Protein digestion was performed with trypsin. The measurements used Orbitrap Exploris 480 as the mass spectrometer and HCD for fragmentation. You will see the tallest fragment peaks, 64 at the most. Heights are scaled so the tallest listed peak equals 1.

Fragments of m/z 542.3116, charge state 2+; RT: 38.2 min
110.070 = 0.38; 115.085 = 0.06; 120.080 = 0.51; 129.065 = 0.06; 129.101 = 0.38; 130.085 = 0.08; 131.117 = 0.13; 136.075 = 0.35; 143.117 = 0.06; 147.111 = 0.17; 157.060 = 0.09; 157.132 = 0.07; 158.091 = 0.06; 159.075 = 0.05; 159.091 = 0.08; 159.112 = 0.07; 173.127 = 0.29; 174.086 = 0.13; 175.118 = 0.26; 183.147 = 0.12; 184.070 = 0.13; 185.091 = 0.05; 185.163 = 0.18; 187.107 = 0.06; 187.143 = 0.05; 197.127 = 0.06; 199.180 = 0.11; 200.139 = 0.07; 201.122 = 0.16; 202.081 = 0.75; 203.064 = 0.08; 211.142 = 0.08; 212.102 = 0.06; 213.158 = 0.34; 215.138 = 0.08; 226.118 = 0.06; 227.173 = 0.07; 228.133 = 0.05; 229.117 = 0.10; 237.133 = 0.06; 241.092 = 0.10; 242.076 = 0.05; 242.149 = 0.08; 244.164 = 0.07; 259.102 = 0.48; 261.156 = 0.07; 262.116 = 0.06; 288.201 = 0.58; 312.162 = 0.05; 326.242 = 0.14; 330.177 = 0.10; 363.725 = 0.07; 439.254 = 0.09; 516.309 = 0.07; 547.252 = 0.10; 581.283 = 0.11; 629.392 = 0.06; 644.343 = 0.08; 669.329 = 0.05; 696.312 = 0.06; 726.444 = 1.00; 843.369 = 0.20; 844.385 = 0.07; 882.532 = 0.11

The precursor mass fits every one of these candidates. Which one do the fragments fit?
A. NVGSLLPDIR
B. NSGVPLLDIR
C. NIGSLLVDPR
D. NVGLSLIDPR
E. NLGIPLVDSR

Option B.

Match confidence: 0.99
Assignments: y1-NH3 (158.091) | a2 (174.086) | y1 (175.118) | b2-H2O (184.070) | b2 (202.081) | b3-H2O (241.092) | b3-NH3 (242.076) | b3 (259.102) | y2 (288.201) | y6(2+) (363.725) | int. PLLD (439.254) | y4 (516.309) | y5 (629.392) | y6 (726.444) | y8 (882.532)